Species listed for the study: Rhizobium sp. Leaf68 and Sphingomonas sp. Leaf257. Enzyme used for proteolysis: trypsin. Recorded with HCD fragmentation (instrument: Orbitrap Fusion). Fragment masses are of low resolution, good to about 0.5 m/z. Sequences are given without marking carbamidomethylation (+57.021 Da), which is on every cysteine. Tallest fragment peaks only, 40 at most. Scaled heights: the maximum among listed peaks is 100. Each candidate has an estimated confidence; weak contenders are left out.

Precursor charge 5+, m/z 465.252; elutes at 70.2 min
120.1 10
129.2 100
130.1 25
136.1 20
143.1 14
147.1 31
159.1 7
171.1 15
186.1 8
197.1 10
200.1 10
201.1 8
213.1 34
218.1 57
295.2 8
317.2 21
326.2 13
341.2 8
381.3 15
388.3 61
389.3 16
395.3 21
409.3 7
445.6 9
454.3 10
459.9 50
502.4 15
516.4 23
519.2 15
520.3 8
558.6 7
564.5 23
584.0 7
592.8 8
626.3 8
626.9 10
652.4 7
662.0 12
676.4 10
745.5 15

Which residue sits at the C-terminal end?
Lysine, written K.

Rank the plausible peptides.
1) TGKFFAHELYGVKPDIMAVAK [99%]

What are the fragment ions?
120.1: F immonium
129.2: y1-H2O
136.1: Y immonium
147.1: y1
159.1: b2
200.1: y2-H2O
218.1: y2
317.2: y3
388.3: y4
389.3: y4 M+1
395.3: b7(2+)
459.9: b8(2+)
516.4: b9(2+)
519.2: y5
626.3: b11(2+)
652.4: b6

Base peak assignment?
The ion y1-H2O gives the peak at m/z 129.2; it corresponds to the last residue (K), charge 1+ after loss of water.

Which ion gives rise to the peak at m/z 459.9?
Peak m/z 459.9 -> b8(2+): the first 8 residues (TGKFFAHE), charge 2+.

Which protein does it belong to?
Acetylornithine aminotransferase (argD, A0A147JA06, Sphingomonas sanguinis), residues 224 to 244.

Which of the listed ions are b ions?
b2, b6, b7, b8, b9 and b11.